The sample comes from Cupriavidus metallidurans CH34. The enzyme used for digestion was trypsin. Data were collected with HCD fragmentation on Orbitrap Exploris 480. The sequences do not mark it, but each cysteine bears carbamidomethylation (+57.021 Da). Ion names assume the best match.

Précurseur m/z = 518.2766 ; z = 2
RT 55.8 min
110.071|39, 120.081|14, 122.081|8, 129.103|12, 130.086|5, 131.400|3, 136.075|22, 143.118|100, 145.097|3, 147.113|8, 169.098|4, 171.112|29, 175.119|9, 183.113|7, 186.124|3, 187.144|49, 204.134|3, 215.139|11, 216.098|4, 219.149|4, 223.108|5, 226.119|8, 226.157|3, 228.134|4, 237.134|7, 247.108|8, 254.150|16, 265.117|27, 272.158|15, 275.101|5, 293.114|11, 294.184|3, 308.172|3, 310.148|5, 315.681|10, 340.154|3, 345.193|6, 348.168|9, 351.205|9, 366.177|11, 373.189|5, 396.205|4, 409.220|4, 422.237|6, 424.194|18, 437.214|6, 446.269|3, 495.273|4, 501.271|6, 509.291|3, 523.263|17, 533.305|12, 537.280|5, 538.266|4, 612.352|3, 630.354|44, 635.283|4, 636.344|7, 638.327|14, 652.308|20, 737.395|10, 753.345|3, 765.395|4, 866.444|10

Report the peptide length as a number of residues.
Its length is 9 residues.

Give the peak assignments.
y1 +R	175.119
y4 +SLA	446.269
y5 +S	533.305
y6 +P	630.354
y6(2+)	315.681
b2 +EY	293.114
y6-H2O	612.352
b2-H2O	275.101
a2	265.117
internal SLA-H2O	254.150
internal SLA	272.158
immonium Y	136.075

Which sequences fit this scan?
{"EYLPSSLAR": "98%"}

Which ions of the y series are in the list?
y1, y4, y5 and y6.

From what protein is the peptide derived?
Serine/threonine protein kinase (Rmet_0854, Q1LQ36), residues 53 to 61.

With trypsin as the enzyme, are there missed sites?
Missed cleavages: none.

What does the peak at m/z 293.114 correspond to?
That peak, m/z 293.114, is b2: the first 2 residues (EY), charge 1+.